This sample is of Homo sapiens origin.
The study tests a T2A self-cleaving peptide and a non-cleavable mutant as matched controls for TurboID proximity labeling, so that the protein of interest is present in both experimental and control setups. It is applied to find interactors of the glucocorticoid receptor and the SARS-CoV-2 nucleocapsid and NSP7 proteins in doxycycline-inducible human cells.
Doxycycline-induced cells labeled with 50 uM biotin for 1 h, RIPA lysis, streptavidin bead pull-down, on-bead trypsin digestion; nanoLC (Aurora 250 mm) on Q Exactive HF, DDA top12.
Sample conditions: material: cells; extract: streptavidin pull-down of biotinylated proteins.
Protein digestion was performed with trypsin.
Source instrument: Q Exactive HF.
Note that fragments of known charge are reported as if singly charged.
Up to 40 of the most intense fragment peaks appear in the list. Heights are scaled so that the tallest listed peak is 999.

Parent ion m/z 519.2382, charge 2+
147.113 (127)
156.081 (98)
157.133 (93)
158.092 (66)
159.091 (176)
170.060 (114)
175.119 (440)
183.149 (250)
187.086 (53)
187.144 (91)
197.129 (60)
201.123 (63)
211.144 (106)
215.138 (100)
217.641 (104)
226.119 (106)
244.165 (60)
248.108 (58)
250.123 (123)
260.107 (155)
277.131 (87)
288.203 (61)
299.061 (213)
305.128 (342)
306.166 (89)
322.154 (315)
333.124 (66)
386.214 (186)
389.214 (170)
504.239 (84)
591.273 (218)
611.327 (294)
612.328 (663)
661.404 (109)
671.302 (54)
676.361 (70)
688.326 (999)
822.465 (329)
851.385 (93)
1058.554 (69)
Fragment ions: 175.119 y1+, 389.214 y3+, 504.239 y4+, 591.273 y5+, 688.326 y6+, 851.385 y7+, 158.092 y1-NH3+, 671.302 y6-NH3+, 322.154 a2+, 159.091 Imm-W
Top hit: WYPSDVDR
Assignment confidence: very high, 99%
Modified residues: none
Elemental formula: C47H64N12O15
Precursor error: +0.4 ppm
Matched intensity: 38%
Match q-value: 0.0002
Protein: YLP motif-containing protein 1 (YLPM1, P49750)
Location: 1405-1412